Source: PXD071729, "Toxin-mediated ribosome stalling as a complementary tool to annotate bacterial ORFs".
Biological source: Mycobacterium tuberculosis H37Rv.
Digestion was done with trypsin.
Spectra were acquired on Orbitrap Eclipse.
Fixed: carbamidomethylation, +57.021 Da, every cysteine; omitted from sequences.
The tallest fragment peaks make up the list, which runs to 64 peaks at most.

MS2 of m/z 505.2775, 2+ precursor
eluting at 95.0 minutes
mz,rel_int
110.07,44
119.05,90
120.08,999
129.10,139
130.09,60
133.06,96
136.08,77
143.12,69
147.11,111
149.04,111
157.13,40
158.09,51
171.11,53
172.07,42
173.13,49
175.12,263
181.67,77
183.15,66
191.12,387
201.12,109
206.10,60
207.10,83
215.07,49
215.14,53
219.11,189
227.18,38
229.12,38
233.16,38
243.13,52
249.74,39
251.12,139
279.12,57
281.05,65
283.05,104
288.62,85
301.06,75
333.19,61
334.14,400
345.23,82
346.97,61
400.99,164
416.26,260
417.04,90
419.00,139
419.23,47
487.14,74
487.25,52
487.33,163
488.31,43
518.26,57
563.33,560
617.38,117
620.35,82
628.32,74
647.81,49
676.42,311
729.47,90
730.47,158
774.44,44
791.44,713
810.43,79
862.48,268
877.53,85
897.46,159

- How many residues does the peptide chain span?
  Number of residues: 9.

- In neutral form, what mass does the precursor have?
  Mass (neutral) 1008.540 Da, computed as (m/z − 1.00728) × 2.

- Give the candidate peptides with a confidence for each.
  FADLFAAVR (99%)

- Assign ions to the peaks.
  120.08,immonium F
143.12,internal-AV-28
158.09,y1-17
171.11,internal-AV
175.12,y1
191.12,a2
201.12,internal-DL-28
219.11,b2
229.12,internal-DL
334.14,b3
345.23,y3
416.26,y4
563.33,y5
676.42,y6
791.44,y7
862.48,y8